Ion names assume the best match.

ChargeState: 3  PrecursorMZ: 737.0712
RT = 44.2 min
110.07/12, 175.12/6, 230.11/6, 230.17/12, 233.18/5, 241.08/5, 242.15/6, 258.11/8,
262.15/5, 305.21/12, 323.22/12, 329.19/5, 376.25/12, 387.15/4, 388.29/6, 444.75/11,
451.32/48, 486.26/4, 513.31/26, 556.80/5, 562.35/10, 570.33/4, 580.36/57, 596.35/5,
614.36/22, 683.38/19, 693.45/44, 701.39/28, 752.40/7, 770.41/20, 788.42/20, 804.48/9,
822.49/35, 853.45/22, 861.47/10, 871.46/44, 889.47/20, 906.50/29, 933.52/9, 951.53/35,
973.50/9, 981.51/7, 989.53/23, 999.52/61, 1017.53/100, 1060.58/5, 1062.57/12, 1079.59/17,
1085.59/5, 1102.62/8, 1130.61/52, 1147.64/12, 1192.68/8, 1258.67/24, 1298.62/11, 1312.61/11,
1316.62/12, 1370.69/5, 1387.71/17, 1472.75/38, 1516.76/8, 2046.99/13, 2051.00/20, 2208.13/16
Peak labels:
y1 +K[TMTpro] 451.32
y2 +E 580.36
y3 +L 693.45
y4 +E 822.49
y5 +E 951.53
y6 +Q 1079.59
y7 +L 1192.68
b1 +[TMTpro]-A 376.25
b2 +H 513.31
b3 +T 614.36
b4 +S 701.39
b5 +S 788.42
b6 +T 889.47
b7 +Q 1017.53
b8 +L 1130.61
b9 +Q 1258.67
b10 +E 1387.71
b11 +E 1516.76
y2-18 562.35
y4-18 804.48
y5-18 933.52
y6-17 1062.57
b3-18 596.35
b4-18 683.38
b5-18 770.41
b6-18 871.46
b7-18 999.52
b8-18^2 556.80
b10-17 1370.69
a6 861.47
a7 989.53
a8 1102.62
int. TQ 230.11
int. QL 242.15
int. QE 258.11
int. QEE 387.15
H immonium 110.07
tag ion 305.21
Candidate peptides:
  [TMTpro]-AHTSSTQLQEELEK[TMTpro], 0.99
Elemental formula: C82[13C]14H159N21[15N]4O33; Monoisotopic mass: 2208.1883 Da; Precursor mass error: +1.6 ppm; Bonds covered: 13 of 13; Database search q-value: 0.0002; Protein: SEC23-interacting protein (Sec23ip, A6IA18); Position in protein: 890-903; Species: Rattus norvegicus; Observed mass: 2208.192 Da; Stretches of unproven order: none

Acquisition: Organism(s): Rattus norvegicus. Recorded for this sample: material: hippocampus; time: young adult (8 weeks old at start); tmt mix: ethanol gavage and water gavage rats; fraction: 16. Protein digestion was performed with trypsin. The spectra were recorded on Q Exactive HF.